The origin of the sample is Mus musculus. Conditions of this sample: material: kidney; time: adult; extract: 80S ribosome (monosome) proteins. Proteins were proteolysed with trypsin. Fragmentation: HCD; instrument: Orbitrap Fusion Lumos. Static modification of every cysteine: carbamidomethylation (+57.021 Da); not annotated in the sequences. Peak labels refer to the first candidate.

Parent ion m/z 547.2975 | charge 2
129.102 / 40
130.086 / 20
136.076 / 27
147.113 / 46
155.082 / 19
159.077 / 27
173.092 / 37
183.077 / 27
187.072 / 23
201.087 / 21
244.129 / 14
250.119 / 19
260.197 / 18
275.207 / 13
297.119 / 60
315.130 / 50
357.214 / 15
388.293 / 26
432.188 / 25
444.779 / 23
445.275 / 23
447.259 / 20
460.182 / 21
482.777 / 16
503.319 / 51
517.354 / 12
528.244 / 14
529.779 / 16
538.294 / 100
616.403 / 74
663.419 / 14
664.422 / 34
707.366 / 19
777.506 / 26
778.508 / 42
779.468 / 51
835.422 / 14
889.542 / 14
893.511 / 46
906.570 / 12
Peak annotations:
- y1, 147.113
- y2, 260.197
- y3, 388.293
- y4, 503.319
- y5, 616.403
- y6, 779.468
- y7, 893.511
- y7^2, 447.259
- y8^2, 482.777
- b2, 201.087
- b3, 315.130
- y1-18, 129.102
- y1-17, 130.086
- b2-18, 183.077
- b3-18, 297.119
- b4-18, 460.182
- a2, 173.092
- prec-18^2, 538.294
- DK internal, 244.129
- IDK internal, 357.214
- imm(Y), 136.076
Proposed sequence: EANYIDKIK - almost certain
Formula: C49H80N12O16
Calculated mass: 1092.5815 Da
Precursor mass error: -1.0 ppm
Share of listed intensity explained: 67%
From protein: Quinone oxidoreductase (Cryz, P47199)
Protein positions: 202-210
Order not shown by the fragments: none